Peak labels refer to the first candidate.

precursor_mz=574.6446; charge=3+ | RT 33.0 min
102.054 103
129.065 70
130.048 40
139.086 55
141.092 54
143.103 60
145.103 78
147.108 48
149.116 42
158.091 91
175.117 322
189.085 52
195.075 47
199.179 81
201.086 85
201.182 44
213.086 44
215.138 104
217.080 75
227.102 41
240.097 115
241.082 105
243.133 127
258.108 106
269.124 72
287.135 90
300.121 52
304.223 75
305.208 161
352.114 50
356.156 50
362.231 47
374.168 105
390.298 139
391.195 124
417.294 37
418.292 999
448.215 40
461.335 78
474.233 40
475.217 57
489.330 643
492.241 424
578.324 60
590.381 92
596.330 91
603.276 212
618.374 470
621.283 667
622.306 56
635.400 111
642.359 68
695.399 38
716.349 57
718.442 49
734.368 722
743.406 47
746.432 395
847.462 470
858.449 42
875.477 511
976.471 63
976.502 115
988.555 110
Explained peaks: 175.12 is y1 +R, 391.20 is y3 +SE, 492.24 is y4 +T, 621.28 is y5 +E, 734.37 is y6 +I, 847.46 is y7 +L, 976.50 is y8 +E, 418.29 is b1 +[iTRAQ8plex]-L, 489.33 is b2 +A, 618.37 is b3 +E, 746.43 is b4 +Q, 875.48 is b5 +E, 988.56 is b6 +L, 158.09 is y1-NH3, 287.14 is y2-NH3, 374.17 is y3-NH3, 474.23 is y4-H2O, 475.22 is y4-NH3, 603.28 is y5-H2O, 716.35 is y6-H2O, 858.45 is b5-NH3, 390.30 is a1, 461.34 is a2, 590.38 is a3, 718.44 is a4, 189.09 is internal-TS, 201.09 is internal-AE, 215.14 is internal-EL-CO, 217.08 is internal-SE, 240.10 is internal-EQ-H2O, 243.13 is internal-EL, 258.11 is internal-EQ, 102.05 is Imm-E
Candidates:
#1 [iTRAQ8plex]-LAEQELIETSER (very high)
PTMs: an iTRAQ 8-plex tag on the N-terminus; Explained intensity: 80%; Measured neutral mass: 1720.912 Da; Order not fixed by the main ion series: S10-E11

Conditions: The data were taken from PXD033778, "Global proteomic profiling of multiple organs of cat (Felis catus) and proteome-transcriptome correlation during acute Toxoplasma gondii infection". Organism: Felis catus. The sample: time: 7 days post-infection. Proteolysis was carried out with trypsin. Instrument used: TripleTOF 5600.